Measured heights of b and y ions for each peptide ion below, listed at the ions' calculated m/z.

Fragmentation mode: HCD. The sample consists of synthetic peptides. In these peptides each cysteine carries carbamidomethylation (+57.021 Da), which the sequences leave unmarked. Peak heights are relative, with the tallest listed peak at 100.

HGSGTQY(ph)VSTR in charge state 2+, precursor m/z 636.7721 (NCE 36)
175.12[19] (y1)
195.09[100] (b2)
276.17[7] (y2)
282.12[13] (b3)
339.14[5] (b4)
363.20[14] (y3)
406.14[3] (b7(2+))
440.19[3] (b5)
462.27[11] (y4)
568.25[6] (b6)
705.30[12] (y5)
811.28[6] (b7)
833.36[8] (y6)
910.35[3] (b8)
934.40[9] (y7)
991.42[25] (y8)
1078.46[50] (y9)
1135.48[74] (y10)

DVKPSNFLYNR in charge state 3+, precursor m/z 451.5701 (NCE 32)
175.12[19] (y1)
215.10[3] (b2)
226.62[1] (y3(2+))
289.16[9] (y2)
343.20[1] (b3)
452.23[100] (y3)
527.28[2] (b5)
565.31[27] (y4)
569.80[4] (y9(2+))
641.33[16] (b6)
712.38[6] (y5)
788.39[9] (b7)
913.45[1] (y7)
1010.51[2] (y8)

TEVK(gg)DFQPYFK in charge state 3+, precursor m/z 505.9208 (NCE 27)
147.11[6] (y1)
231.10[42] (b2)
277.65[17] (y4(2+))
286.66[1] (b4(2+))
294.18[23] (y2)
330.17[5] (b3)
344.17[1] (b5(2+))
415.22[2] (y6(2+))
417.70[8] (b6(2+))
457.24[12] (y3)
472.73[1] (y7(2+))
481.73[2] (b7(2+))
554.30[100] (y4)
572.30[3] (b4)
593.80[11] (y8(2+))
643.33[29] (y9(2+))
682.36[3] (y5)
687.33[5] (b5)
829.42[5] (y6)
834.40[7] (b6)
944.45[14] (y7)
962.46[2] (b7)
1186.59[1] (y8)

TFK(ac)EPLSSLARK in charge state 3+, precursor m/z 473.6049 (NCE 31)
147.11[5] (y1)
244.17[3] (y4(2+))
249.12[8] (b2)
274.64[4] (b4(2+))
287.69[10] (y5(2+))
303.21[3] (y2)
323.17[6] (b5(2+))
331.20[12] (y6(2+))
374.25[21] (y3)
387.75[1] (y7(2+))
419.23[16] (b3)
436.27[33] (y8(2+))
487.34[19] (y4)
500.79[7] (y9(2+))
548.27[32] (b4)
574.37[43] (y5)
585.85[27] (y10(2+))
645.32[15] (b5)
659.38[5] (y11(2+))
661.40[100] (y6)
758.41[2] (b6)
774.48[12] (y7)
871.54[76] (y8)
1000.58[9] (y9)

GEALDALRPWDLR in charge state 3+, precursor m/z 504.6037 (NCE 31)
175.12[10] (y1)
187.07[42] (b2)
258.11[18] (b3)
288.20[100] (y2)
371.19[2] (b4)
421.74[2] (y6(2+))
478.28[5] (y7(2+))
513.80[22] (y8(2+))
571.31[45] (y9(2+))
627.85[28] (y10(2+))
663.37[66] (y11(2+))
686.36[10] (y5)

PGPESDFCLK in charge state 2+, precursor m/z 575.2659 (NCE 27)
147.11[8] (y1)
155.08[17] (b2)
260.20[5] (y2)
381.18[9] (b4)
420.23[5] (y3)
468.21[2] (b5)
498.23[100] (y8(2+))
526.74[19] (y9(2+))
567.30[15] (y4)
583.24[9] (b6)
682.32[7] (y5)
730.30[2] (b7)
769.35[28] (y6)
890.33[4] (b8)
898.40[11] (y7)
995.45[23] (y8)
1003.42[3] (b9)
1052.47[42] (y9)

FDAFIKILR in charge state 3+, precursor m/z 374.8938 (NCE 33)
175.12[19] (y1)
263.10[10] (b2)
265.19[5] (y4(2+))
288.20[15] (y2)
321.74[8] (y5(2+))
334.14[28] (b3)
395.27[18] (y6(2+))
401.29[45] (y3)
430.79[13] (y7(2+))
488.30[15] (y8(2+))
529.38[100] (y4)
642.47[59] (y5)
789.53[21] (y6)

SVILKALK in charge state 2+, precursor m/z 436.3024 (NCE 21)
147.11[9] (y1)
187.11[50] (b2)
260.20[2] (y2)
300.19[14] (b3)
331.23[5] (y3)
343.25[54] (y6(2+))
392.79[8] (y7(2+))
413.28[3] (b4)
459.33[12] (y4)
572.41[36] (y5)
612.41[3] (b6)
685.50[100] (y6)
725.49[7] (b7)

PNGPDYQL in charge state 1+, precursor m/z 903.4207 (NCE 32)
212.10[34] (b2)
269.12[32] (b3)
481.20[100] (b5)
635.30[41] (y5)
644.27[74] (b6)
692.33[65] (y6)
772.33[32] (b7)

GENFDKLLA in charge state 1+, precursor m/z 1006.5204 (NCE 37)
187.07[80] (b2)
203.14[4] (y2)
301.11[100] (b3)
444.32[9] (y4)
448.18[18] (b4)
563.21[16] (b5)
691.30[8] (b6)
804.39[46] (b7)

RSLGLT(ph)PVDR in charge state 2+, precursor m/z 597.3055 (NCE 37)
175.12[79] (y1)
244.14[3] (b2)
290.15[10] (y2)
357.22[4] (b3)
389.21[2] (y3)
414.25[8] (b4)
486.27[100] (y4)
527.33[12] (b5)
1019.49[3] (b9)

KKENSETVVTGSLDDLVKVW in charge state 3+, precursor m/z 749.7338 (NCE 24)
129.10[37] (b2(2+))
205.10[89] (y1)
304.17[48] (y2)
409.21[7] (b7(2+))
432.26[67] (y3)
458.74[52] (b8(2+))
494.28[26] (y8(2+))
508.27[59] (b9(2+))
531.33[26] (y4)
558.80[52] (b10(2+))
566.31[4] (y10(2+))
587.31[26] (b5)
616.83[26] (y11(2+))
630.83[37] (b12(2+))
644.41[11] (y5)
666.36[7] (y12(2+))
687.37[44] (b13(2+))
716.36[4] (b6)
744.88[33] (b14(2+))
759.44[19] (y6)
802.39[30] (b15(2+))
817.41[11] (b7)
858.94[37] (b16(2+))
874.47[63] (y7)
908.47[93] (b17(2+))
916.47[41] (b8)
972.52[56] (b18(2+))
987.55[19] (y8)
1015.54[30] (b9)
1022.05[100] (b19(2+))
1074.58[15] (y9)
1116.59[7] (b10)
1131.60[30] (y10)
1232.65[26] (y11)